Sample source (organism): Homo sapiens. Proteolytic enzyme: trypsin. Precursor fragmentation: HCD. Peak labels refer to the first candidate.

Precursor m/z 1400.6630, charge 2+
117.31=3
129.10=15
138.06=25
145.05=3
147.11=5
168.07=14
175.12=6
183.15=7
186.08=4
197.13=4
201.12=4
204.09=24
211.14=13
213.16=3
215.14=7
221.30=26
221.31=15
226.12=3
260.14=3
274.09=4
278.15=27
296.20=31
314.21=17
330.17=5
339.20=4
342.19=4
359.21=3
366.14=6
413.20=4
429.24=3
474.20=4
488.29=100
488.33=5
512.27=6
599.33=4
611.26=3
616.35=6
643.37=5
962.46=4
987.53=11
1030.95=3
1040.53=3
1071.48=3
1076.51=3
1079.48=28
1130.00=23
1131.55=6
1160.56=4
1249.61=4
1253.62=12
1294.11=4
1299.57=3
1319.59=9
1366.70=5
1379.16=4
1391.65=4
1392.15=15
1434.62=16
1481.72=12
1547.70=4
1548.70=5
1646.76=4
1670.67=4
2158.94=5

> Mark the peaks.
| m/z | ion |
|---|---|
| 147.11 | y1 +K |
| 278.15 | y2 +M |
| 488.29 | y4 +PI |
| 616.35 | y5 +Q |
| 962.46 | y7 +C[+57.0215]W |
| 1076.51 | y8 +N |
| 1319.59 | y10 +NE |
| 1434.62 | y11 +N[+0.9840] |
| 1547.70 | y12 +I |
| 1030.95 | y17++ |
| 1079.48 | y18++ +P |
| 1130.00 | y19++ +T |
| 215.14 | b2 +LT |
| 314.21 | b3 +V |
| 643.37 | b6 +IDT |
| 1253.62 | b12 |
| 1366.70 | b13 +I |
| 1481.72 | b14 +N[+0.9840] |
| 129.10 | y1-H2O |
| 260.14 | y2-H2O |
| 599.33 | y5-NH3 |
| 197.13 | b2-H2O |
| 296.20 | b3-H2O |
| 1391.65 | precursor-H2O++ |
| 1392.15 | precursor-NH3++ |
| 183.15 | PI-CO internal |
| 201.12 | TV internal |
| 211.14 | PI internal |
| 213.16 | VI internal |
| 226.12 | QP internal |
| 330.17 | IDT internal |
| 339.20 | QPI internal |
| 342.19 | PIM internal |
| 429.24 | TVID internal |
| 474.20 | PGFGD internal |
| 611.26 | PGFGDH internal |
| 1548.70 | y12 iso1 |

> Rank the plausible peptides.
{"LTVIDTPGFGDHIN[+0.9840]NENC[+57.0215]WQPIMK": "99%"}

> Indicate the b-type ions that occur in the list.
b2, b3, b6, b12, b13 and b14.